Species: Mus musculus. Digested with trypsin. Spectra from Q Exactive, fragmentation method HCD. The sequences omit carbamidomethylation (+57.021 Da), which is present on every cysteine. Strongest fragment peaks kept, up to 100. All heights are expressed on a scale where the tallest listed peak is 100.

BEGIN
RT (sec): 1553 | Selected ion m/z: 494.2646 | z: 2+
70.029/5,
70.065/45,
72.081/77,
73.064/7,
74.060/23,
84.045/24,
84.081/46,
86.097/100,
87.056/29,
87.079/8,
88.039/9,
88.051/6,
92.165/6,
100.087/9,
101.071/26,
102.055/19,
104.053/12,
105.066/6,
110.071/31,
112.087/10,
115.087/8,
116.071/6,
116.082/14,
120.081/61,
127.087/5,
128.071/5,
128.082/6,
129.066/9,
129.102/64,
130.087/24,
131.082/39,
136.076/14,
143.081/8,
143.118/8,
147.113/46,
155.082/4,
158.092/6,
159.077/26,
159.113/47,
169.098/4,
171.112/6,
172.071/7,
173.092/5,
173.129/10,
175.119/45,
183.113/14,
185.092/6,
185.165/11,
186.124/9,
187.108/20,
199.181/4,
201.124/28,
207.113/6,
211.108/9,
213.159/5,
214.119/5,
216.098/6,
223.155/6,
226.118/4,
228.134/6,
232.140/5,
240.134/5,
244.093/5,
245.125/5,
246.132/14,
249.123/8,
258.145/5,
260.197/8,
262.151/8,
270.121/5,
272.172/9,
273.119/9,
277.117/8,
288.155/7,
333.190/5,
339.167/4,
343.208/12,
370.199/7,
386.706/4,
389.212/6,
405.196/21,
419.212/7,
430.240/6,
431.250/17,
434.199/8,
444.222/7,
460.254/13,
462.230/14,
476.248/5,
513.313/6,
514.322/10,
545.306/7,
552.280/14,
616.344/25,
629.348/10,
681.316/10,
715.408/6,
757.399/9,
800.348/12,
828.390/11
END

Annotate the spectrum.
y1 175.119, y4 545.306, y5 616.344, y6 715.408, b2 159.077, b3 273.119, y1-NH3 158.092, a1 74.060, a2 131.082, a3 245.125, immonium V 72.081, immonium E-H2O 84.045, immonium L/I 86.097, immonium N 87.056, immonium Q 101.071, immonium E 102.055, immonium R-NH3 112.087

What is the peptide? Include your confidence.
TGNVAEQLR
ID confidence: 99%

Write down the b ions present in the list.
b2 and b3.